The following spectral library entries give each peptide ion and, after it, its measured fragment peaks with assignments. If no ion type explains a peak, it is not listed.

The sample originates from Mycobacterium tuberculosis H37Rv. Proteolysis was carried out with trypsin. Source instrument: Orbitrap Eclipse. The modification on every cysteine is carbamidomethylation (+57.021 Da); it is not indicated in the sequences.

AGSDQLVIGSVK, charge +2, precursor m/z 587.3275
129.065 <20%> b2;
129.101 <21%> y1-H2O;
130.086 <16%> y1-NH3;
147.112 <26%> y1;
246.181 <14%> y2;
313.114 <20%> b4-H2O;
331.125 <23%> b4;
333.213 <18%> y3;
390.235 <75%> y4;
503.319 <98%> y5;
602.388 <100%> y6;
715.473 <78%> y7;
826.505 <32%> y8-NH3;
843.530 <28%> y8;
958.558 <20%> y9
Confidence: 0.99

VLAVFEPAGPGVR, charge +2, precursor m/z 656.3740
120.080 <8%> imm F;
157.133 <9%> int(LA-CO);
175.119 <10%> y1;
185.128 <6%> int(LA);
185.164 <30%> a2;
213.159 <35%> b2;
277.119 <6%> int(FE);
284.197 <51%> b3;
327.191 <9%> y7²⁺;
355.271 <10%> a4;
383.265 <6%> b4;
447.222 <5%> int(AVFE);
653.374 <100%> y7;
782.417 <33%> y8;
929.485 <94%> y9;
1028.554 <27%> y10;
1099.587 <42%> y11
Confidence: 0.99

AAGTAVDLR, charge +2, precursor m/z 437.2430
115.086 <27%> a2;
129.066 <4%> int(AG);
141.066 <4%> int(GT-H2O);
143.081 <16%> b2;
155.081 <12%> int(TA-H2O);
158.093 <6%> y1-NH3;
159.076 <5%> int(GT);
173.092 <5%> int(TA);
175.119 <25%> y1;
200.103 <6%> b3;
271.176 <7%> y2-NH3;
283.140 <9%> b4-H2O;
288.203 <100%> y2;
357.201 <14%> y7-H2O²⁺;
403.230 <17%> y3;
502.299 <20%> y4;
573.335 <40%> y5;
674.382 <12%> y6;
713.395 <16%> y7-H2O;
731.405 <64%> y7;
802.441 <9%> y8
Confidence: 0.99